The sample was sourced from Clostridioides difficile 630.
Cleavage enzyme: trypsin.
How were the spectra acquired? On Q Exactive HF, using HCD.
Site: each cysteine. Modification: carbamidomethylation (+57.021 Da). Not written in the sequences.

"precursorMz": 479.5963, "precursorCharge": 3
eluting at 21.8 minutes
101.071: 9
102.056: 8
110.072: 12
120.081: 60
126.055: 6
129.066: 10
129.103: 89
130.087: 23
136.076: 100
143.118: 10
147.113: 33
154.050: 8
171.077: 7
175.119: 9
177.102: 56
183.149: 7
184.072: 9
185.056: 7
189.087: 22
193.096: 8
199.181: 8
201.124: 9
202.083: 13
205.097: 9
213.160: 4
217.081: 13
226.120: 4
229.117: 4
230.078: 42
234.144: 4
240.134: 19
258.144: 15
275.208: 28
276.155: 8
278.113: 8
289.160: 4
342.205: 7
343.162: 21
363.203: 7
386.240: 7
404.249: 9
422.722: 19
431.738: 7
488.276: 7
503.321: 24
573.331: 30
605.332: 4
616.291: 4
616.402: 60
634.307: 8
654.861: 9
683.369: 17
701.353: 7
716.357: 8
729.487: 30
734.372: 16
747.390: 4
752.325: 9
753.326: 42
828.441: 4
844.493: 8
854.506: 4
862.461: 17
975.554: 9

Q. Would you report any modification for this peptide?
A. No modification to report.

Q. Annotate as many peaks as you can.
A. a2 (101.071); E immonium (102.056); b2 (129.066); y1-H2O (129.103); y1-NH3 (130.087); Y immonium (136.076); y1 (147.113); y2 (275.208); internal-GYG (278.113); y7-H2O^2 (422.722); y7^2 (431.738); y8^2 (488.276); y10^2 (573.331); y5 (605.332); y11^2 (654.861); y12^2 (683.369); y6-H2O (716.357); y6 (734.372); y7 (862.461); y8 (975.554)

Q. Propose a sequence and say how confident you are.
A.
#1 AGYGIIKEESNKK, 99%

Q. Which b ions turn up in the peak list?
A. b2.

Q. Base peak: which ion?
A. The peak at m/z 136.076 is the ion Y immonium, which here means the immonium ion of tyrosine.

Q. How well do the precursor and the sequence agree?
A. Calculated m/z: 479.5963; error: 0.0 ppm.

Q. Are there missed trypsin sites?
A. The peptide has 2, after K7 and K12.